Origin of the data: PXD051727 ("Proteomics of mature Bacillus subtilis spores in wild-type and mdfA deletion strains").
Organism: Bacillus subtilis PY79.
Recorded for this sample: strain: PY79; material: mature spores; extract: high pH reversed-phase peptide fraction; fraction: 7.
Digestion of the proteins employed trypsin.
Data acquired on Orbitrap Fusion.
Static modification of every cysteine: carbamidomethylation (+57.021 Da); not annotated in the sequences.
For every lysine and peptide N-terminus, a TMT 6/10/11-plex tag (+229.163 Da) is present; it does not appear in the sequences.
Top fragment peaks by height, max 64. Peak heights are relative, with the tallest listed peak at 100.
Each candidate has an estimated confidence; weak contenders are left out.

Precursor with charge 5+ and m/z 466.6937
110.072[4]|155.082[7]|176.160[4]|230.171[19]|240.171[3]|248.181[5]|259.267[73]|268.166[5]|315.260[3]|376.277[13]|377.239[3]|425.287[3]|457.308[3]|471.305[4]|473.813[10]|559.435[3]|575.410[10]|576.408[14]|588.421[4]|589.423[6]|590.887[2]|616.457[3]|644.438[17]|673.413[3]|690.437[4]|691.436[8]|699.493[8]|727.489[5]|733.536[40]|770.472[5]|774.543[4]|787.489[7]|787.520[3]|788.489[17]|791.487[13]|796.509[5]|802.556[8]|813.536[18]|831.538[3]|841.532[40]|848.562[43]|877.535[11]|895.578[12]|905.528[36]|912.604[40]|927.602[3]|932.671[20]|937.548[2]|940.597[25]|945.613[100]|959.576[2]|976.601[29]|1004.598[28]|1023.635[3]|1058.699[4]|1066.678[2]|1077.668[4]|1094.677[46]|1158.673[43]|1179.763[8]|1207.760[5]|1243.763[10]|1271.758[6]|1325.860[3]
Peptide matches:
  KGM(ox)NVPGILPN(deam)KK [99%]
Formula: C94[13C]16H189N21[15N]4O26S
Matched intensity: 60%
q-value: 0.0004
Taxon: Bacillus subtilis
Measured neutral mass: 2328.432 Da
Stretches of unproven order: K1-M3, P6-G7
Annotated peaks:
945.613  y4
1094.677  b7-CH4SO
848.562  y3
1158.673  b7
733.536  y2
841.532  b4-CH4SO
905.528  b4
976.601  a5
1004.598  b5
940.597  b5-CH4SO
230.171  whole tag
376.277  y1
791.487  b3
877.535  a4
1243.763  a8
1271.758  b8
268.166  int. PGI
1207.760  b8-CH4SO
727.489  b3-CH4SO
1058.699  y5
1325.860  y8
559.435  a1
927.602  y4-H2O
831.538  y3-NH3
616.457  a2